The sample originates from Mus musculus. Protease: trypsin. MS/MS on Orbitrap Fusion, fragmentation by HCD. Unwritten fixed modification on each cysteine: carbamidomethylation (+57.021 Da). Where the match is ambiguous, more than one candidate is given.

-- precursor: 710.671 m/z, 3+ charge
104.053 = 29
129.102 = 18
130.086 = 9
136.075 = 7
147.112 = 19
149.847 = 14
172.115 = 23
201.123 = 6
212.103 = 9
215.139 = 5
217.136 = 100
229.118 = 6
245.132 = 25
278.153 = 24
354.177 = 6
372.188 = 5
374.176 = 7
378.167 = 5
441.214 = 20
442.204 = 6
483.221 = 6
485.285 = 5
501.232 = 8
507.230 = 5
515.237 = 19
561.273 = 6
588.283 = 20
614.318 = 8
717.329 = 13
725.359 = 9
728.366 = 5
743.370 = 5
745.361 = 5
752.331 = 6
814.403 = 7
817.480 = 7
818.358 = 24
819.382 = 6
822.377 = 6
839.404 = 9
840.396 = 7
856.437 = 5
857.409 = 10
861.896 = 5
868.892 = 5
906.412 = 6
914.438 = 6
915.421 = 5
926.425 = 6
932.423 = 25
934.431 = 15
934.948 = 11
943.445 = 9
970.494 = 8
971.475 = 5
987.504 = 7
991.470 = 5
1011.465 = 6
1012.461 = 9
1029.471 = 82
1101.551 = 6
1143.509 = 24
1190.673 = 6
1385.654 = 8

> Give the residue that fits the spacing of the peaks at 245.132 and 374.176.
Peak-to-peak difference 129.044; matches glutamate (E), residue mass 129.043.

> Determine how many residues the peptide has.
Its length is 15 residues.

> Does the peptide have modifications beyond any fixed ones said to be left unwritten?
Yes, it is modified: a diglycine remnant of ubiquitin on K5 and a diglycine remnant of ubiquitin on K6.

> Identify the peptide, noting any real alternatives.
MLEEK[GG]K[GG]NPNTEFYMK (90%)

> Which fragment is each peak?
* 104.053 = M immonium
* 129.102 = y1-18
* 130.086 = y1-17
* 136.075 = Y immonium
* 147.112 = y1
* 212.103 = internal NP
* 217.136 = a2
* 245.132 = b2
* 278.153 = y2
* 354.177 = internal EK[GG]-18
* 372.188 = internal EK[GG]
* 374.176 = b3
* 378.167 = internal TEF
* 441.214 = y3
* 483.221 = internal EEK[GG]-18
* 485.285 = internal K[GG]K[GG]
* 501.232 = internal EEK[GG]
* 515.237 = y8^2
* 588.283 = y4
* 614.318 = internal LEEK[GG]
* 717.329 = y5
* 728.366 = internal EK[GG]K[GG]N
* 743.370 = internal EEK[GG]K[GG]
* 745.361 = b5
* 752.331 = internal PNTEFY
* 814.403 = y11^2
* 932.423 = y7
* 934.431 = y13-18^2
* 943.445 = y13^2
* 987.504 = b6
* 991.470 = y14-17^2
* 1011.465 = y8-18
* 1012.461 = y8-17
* 1029.471 = y8
* 1101.551 = b7
* 1143.509 = y9
* 1385.654 = y10